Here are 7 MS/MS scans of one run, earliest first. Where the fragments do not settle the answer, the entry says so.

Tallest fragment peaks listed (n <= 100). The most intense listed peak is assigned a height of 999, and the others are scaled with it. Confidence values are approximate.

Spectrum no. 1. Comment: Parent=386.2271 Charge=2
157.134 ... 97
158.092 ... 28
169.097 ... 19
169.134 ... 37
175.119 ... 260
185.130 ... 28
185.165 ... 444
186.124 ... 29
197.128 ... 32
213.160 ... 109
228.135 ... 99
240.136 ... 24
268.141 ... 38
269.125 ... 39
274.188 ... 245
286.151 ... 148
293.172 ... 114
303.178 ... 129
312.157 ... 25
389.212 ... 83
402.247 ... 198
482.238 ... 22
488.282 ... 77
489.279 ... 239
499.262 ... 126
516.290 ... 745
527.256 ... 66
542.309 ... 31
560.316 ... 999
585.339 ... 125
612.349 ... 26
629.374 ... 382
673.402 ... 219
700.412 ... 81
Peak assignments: y(1) +R 175.119, y(2) +Q 303.178, y(3) +V 402.247, y(4) +N 516.290, y(5) +I 629.374, y(6) +A 700.412, y(1)-NH3 158.092, y(2)-NH3 286.151, y(4)-NH3 499.262, y(5)-NH3 612.349
Candidate: AAINVQR
Probability correct: 98%
Share of listed intensity explained: 40%
Order not fixed by the main ion series: none

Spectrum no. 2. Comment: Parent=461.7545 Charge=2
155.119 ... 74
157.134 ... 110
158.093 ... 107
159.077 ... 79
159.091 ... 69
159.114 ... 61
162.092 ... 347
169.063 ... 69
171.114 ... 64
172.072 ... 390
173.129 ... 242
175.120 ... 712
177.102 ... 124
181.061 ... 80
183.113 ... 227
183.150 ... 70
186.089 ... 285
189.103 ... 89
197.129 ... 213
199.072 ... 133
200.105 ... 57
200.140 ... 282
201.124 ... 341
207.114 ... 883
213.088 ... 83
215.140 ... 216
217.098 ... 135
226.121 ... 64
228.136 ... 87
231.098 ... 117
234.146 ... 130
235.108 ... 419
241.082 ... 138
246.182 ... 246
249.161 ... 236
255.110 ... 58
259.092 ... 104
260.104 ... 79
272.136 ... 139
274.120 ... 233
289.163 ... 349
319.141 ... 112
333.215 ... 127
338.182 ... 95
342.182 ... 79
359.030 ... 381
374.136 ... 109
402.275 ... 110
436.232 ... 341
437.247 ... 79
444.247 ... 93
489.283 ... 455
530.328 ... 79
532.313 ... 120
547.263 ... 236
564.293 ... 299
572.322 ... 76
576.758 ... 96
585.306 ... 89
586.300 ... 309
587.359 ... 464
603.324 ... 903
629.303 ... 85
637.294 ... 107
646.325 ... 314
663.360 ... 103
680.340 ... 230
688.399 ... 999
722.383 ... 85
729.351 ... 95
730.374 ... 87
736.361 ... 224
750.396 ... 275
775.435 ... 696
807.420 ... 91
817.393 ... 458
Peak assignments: y(2) +VK 246.182, y(4) +GV 402.275, y(5) +Q 530.328, y(6) +G 587.359, y(7) +T 688.399, y(8) +S 775.435, b(2) +FS 235.108, b(2)-H2O 217.098, a(2) 207.114, internal GQGV 342.182
Candidate: FSTGQGVVK
Probability correct: 95%
Share of listed intensity explained: 25%
Order not fixed by the main ion series: G6-V7, V8-K9
Probably mixed in: NGFNSINR, 2+, precursor 461.23. Ions: b(2) 172.072, y(1) 175.120, y(2) 289.163, b(3) 319.141, y(4) 489.283, y(5) 603.324, y(6) 750.396, y(7) 807.420

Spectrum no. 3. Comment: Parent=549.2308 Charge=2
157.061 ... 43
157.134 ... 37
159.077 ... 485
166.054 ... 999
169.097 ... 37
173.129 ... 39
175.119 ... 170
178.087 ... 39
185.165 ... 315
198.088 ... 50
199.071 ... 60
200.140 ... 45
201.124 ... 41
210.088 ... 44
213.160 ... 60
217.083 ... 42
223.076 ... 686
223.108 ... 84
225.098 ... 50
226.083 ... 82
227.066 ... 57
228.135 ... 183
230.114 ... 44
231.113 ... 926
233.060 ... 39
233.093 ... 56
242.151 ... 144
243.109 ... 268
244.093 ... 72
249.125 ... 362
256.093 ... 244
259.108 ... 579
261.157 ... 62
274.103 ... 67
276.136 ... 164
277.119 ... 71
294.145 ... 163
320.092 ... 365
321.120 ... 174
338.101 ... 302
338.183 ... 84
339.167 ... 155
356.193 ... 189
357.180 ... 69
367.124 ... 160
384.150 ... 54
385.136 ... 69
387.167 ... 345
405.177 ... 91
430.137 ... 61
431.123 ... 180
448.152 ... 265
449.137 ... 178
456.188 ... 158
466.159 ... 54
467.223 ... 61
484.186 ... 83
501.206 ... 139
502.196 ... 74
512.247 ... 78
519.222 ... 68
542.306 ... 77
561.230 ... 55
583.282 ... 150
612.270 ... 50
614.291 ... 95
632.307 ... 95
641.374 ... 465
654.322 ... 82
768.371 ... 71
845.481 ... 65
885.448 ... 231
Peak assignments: y(1) +M(ox) 166.054, y(2) +G 223.076, y(3) +D 338.101, y(4) +Q 466.159, b(2) +EF 277.119, b(3) +Q 405.177, b(4) +N 519.222, b(5) +L 632.307, y(2)-CH4SO 159.077, y(3)-CH4SO 274.103, y(3)-H2O 320.092, y(4)-H2O 448.152, y(4)-NH3 449.137, y(5)-H2O 561.230, b(2)-H2O 259.108, b(3)-H2O 387.167, b(4)-H2O 501.206, b(4)-NH3 502.196, b(5)-H2O 614.291, a(2) 249.125, internal NL-CO 200.140, internal NL 228.135, internal LQ 242.151, internal QN 243.109, internal QD 244.093, internal FQ 276.136, internal QNL 356.193, internal LQD 357.180
Candidate: EFQNLQDGM(ox)
Probability correct: 98%
Share of listed intensity explained: 55%
Order not fixed by the main ion series: E1-F2

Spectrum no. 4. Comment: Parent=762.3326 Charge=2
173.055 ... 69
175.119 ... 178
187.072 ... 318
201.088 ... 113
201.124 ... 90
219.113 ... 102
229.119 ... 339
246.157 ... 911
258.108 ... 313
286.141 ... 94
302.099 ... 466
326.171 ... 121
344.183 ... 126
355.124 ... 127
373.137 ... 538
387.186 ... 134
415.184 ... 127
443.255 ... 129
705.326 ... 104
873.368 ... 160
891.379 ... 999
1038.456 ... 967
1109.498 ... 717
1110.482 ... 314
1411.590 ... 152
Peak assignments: none made
Candidate: unassigned

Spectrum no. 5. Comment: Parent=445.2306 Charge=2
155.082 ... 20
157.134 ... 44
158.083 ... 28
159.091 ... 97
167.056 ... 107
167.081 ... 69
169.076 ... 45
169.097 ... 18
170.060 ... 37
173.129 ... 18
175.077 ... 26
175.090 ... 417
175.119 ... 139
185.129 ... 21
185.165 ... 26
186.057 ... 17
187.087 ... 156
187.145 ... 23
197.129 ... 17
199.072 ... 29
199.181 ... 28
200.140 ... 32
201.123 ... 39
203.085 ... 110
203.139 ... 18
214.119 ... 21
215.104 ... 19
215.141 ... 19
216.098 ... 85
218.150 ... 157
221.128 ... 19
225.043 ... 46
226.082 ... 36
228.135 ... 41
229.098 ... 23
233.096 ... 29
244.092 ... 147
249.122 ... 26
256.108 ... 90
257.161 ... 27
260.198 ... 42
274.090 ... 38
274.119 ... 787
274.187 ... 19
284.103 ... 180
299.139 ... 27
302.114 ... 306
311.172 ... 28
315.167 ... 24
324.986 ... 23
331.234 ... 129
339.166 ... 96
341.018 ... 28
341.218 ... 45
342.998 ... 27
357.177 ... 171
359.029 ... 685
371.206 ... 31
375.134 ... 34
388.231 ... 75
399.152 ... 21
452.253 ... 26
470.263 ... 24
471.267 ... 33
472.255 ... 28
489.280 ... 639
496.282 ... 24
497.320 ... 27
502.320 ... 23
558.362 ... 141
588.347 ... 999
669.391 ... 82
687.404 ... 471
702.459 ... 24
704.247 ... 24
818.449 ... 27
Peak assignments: y(1) +R 175.119, y(2) +V 274.187, y(3) +N 388.231, y(4) +T 489.280, y(5) +V 588.347, b(2) +DW 302.114, y(2)-NH3 257.161, y(3)-NH3 371.206, y(4)-H2O 471.267, y(4)-NH3 472.255, b(2)-H2O 284.103, a(2) 274.119, internal VT-CO 173.129, internal VT 201.123, internal NV 214.119, internal TN 216.098, internal VTN 315.167, imm W 159.091
Candidate: DWVTNVR
Probability correct: 85%
Other contenders: anything else, 15%
Share of listed intensity explained: 46%
Order not fixed by the main ion series: D1-W2

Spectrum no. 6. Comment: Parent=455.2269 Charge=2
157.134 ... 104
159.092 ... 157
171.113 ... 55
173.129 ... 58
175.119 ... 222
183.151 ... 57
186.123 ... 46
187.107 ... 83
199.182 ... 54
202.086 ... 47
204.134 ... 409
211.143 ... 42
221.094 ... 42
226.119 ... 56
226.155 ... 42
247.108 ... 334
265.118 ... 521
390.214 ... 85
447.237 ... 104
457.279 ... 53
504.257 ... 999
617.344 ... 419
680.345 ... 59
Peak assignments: y(2) +GK 204.134, y(3) +W 390.214, y(4) +G 447.237, y(5) +G 504.257, y(6) +L 617.344, y(2)-H2O 186.123, y(2)-NH3 187.107, a(2) 265.118, internal LG 171.113, imm W 159.092
Candidate: EYLGGWGK
Probability correct: 95%
Share of listed intensity explained: 71%
Order not fixed by the main ion series: E1-Y2, G7-K8

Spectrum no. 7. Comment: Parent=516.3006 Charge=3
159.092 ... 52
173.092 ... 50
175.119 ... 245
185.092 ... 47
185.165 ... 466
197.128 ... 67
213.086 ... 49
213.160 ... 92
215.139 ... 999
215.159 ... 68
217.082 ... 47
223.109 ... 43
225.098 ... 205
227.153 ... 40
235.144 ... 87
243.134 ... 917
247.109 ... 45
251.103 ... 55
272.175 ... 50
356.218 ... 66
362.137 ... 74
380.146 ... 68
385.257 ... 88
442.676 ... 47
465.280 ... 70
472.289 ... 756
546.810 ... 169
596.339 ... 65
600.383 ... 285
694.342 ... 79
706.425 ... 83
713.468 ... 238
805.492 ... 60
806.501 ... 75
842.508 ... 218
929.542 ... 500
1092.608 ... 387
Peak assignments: y(1) +R 175.119, y(4) +PSI 472.289, y(5) +K 600.383, y(6) +L 713.468, y(7) +E 842.508, y(8) +S 929.542, y(8)++ 465.280, y(9) +Y 1092.608, y(9)++ 546.810, y(10)++ +V 596.339, b(2) +LE 243.134, b(3) +L 356.218, a(2) 215.139, internal PS 185.092, internal LV-CO 185.165, internal LV 213.160, internal SE 217.082, internal YS-CO 223.109, internal YS 251.103, internal YSE-H2O 362.137, internal YSE 380.146
Candidate: LELVYSELKPSIR
Probability correct: 99%
Share of listed intensity explained: 84%
Order not fixed by the main ion series: L1-E2, P10-I12

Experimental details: Sample conditions: organism: Thalassiosira pseudonana; strain: CCMP1335; material: whole cells; treatment: cobalt added (no zinc); time: log phase; medium: EDTA-buffered trace metal seawater medium. Cleaved with trypsin. Mass spectrometer used: Q Exactive.